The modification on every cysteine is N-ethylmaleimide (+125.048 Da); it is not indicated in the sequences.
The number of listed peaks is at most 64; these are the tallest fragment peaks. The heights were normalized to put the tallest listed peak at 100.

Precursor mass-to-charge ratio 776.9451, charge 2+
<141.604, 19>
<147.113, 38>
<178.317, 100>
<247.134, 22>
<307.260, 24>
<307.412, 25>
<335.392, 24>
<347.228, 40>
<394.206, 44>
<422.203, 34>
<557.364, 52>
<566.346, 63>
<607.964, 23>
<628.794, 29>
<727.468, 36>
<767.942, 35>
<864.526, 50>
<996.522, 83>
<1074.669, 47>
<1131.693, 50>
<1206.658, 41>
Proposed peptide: (pyro)-QGGPVGPLHGLPISLK
Reliability: 0.90
Also possible: none found
Modified residues: cyclisation to pyroglutamate on the N-terminus
Molecular formula: C72H117N19O19
Precursor mass error: -1.1 ppm
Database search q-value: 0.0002
Precursor neutral mass: 1551.876 Da
Assignments:
<141.604, 19> [?]
<147.113, 38> [y1]
<178.317, 100> [?]
<247.134, 22> [?]
<307.260, 24> [?]
<307.412, 25> [?]
<335.392, 24> [?]
<347.228, 40> [y3]
<394.206, 44> [a5]
<422.203, 34> [b5]
<557.364, 52> [y5]
<566.346, 63> [y11++]
<607.964, 23> [?]
<628.794, 29> [?]
<727.468, 36> [y7]
<767.942, 35> [p-H2O++]
<864.526, 50> [y8]
<996.522, 83> [b11]
<1074.669, 47> [y10]
<1131.693, 50> [y11]
<1206.658, 41> [b13]

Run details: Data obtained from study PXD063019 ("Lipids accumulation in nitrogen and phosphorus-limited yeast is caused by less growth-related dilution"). The study's record names Yarrowia lipolytica and Rhodotorula toruloides. Experimental condition: strain: IFO0880; material: cells; method: label-free data-dependent acquisition, Orbitrap Fusion Lumos. Proteolysis: trypsin. Peptide fragmentation: HCD.